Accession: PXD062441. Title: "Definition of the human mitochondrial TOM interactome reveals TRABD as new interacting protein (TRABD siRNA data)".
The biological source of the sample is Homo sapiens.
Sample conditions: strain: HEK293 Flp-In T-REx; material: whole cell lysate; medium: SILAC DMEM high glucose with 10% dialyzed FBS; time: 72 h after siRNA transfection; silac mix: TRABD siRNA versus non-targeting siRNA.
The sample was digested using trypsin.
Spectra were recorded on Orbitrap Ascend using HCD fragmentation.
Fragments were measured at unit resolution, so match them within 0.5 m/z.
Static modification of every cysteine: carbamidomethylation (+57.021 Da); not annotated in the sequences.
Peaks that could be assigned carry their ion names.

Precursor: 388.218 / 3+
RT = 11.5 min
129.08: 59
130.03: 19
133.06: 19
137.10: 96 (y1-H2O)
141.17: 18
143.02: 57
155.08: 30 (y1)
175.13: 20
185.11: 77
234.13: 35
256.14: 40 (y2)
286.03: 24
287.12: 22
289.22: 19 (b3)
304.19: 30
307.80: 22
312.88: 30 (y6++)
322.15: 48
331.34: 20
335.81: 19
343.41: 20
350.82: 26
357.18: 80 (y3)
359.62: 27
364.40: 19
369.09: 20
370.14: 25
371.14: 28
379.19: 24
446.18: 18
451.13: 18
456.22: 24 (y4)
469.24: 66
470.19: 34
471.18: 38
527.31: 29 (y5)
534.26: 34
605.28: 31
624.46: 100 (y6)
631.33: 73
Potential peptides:
* NSSNK(+8.01)PAVTTK(+8.01) (0.99)
Mods: a heavy SILAC label on K5 and a heavy SILAC label on K11
Molecular formula: C35[13C]12H83N11[15N]4O18
Intensity explained: 31%
Backbone bonds with an ion: 7 of 10
Order taken from the database: N1-S3, N4-K5